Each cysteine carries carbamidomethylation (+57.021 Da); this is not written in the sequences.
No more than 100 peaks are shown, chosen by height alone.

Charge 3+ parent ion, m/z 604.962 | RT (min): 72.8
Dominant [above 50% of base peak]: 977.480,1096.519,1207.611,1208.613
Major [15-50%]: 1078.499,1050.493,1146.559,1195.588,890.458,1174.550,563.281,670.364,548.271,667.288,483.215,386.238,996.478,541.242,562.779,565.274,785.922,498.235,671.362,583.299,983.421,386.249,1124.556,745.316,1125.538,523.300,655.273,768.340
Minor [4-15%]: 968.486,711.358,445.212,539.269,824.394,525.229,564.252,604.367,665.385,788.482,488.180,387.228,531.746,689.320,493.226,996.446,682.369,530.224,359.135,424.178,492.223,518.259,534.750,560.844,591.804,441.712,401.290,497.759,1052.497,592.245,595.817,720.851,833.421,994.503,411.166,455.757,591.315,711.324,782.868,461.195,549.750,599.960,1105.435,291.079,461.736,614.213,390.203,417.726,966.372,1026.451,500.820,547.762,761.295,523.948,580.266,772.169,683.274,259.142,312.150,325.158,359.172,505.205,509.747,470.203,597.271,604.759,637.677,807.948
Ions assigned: 386.24 is y4; 523.30 is y5; 670.36 is y6; 833.42 is y7; 890.46 is y8; 977.48 is y9; 1124.56 is y10; 562.78 is y10++; 1195.59 is y11; 505.21 is b4; 689.32 is b6; 359.14 is b3-NH3; 488.18 is b4-NH3; 390.20 is int FEL; 671.36 is y6 isotope
Sequence: NNFELAFSGYFHPAAK
Confidence: 0.99
Modifications: none; Molecular formula: C86H117N21O23; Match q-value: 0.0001; From protein: Outer membrane protein beta-barrel domain-containing protein (Fjoh_1745, A5FJ38); Observed mass: 1811.864 Da

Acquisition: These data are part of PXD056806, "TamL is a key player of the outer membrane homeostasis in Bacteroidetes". Origin (species): Flavobacterium johnsoniae. Sample details: medium: CYE medium. Protein digestion was performed with trypsin. Instrument: timsTOF Pro.